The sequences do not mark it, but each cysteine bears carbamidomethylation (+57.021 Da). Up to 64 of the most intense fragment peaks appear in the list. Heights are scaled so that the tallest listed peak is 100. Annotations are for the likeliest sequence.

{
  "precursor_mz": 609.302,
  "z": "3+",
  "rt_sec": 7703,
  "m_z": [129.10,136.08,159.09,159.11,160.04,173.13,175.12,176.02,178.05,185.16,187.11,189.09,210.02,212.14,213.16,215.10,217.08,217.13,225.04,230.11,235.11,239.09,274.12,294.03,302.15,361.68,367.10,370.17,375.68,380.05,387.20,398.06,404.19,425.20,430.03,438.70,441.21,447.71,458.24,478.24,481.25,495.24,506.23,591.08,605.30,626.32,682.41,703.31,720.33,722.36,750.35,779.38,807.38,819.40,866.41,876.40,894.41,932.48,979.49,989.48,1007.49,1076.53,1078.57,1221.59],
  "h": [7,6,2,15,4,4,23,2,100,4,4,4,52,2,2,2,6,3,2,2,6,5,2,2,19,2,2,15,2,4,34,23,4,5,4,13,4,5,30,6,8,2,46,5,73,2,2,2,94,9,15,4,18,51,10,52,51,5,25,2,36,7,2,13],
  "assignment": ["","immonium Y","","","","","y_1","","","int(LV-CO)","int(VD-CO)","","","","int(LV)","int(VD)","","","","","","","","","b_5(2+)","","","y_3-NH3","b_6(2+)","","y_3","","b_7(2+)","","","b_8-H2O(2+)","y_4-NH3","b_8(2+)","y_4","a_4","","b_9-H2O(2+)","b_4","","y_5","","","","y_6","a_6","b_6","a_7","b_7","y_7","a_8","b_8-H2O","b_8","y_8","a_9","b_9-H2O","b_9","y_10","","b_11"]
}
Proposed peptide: REGYPFGSLVDFAPDR
Est. probability: 99%
Formula: C83H120N22O25
Calculated mass: 1824.8795 Da
Bond coverage: 11 of 15
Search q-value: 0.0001
Order not fixed by the main ion series: R1-Y4, P14-D15

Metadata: Organism of origin: Arabidopsis thaliana. Conditions of this sample: strain: Col-0; material: flower buds. Enzymatic digestion was performed using trypsin. Instrument used: Q Exactive.